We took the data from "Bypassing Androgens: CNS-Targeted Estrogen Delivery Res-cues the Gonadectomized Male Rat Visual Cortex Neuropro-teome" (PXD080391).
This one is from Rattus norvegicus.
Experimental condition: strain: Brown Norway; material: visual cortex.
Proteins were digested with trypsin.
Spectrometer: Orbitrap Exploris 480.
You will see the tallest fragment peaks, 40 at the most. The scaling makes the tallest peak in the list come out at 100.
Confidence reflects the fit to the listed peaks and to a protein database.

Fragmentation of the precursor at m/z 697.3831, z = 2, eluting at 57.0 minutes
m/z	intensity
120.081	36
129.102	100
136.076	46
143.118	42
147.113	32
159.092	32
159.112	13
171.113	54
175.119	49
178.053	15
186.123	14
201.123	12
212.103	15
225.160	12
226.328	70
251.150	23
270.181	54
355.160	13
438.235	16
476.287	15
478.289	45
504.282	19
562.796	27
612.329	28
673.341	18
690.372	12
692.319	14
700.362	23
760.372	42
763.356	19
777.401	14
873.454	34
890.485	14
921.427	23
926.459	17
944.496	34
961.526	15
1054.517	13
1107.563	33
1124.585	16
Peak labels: y1 at 175.119, y3 at 478.289, y5 at 690.372, y6 at 777.401, y7 at 890.485, y8 at 961.526, y9 at 1124.585, y9^2 at 562.796, y10^2 at 612.329, b2 at 171.113, b3 at 270.181, b5 at 504.282, y5-NH3 at 673.341, y6-NH3 at 760.372, y7-NH3 at 873.454, y8-NH3 at 944.496, y9-NH3 at 1107.563, a2 at 143.118, a5 at 476.287, internal IS at 201.123, imm F at 120.081, imm Y at 136.076
Candidate: GIVYAISPDRFR
Certainty: 0.99
Next best: none found
Formula: C64H100N18O17; Calculated mass: 1392.7514 Da; Mass error: +0.2 ppm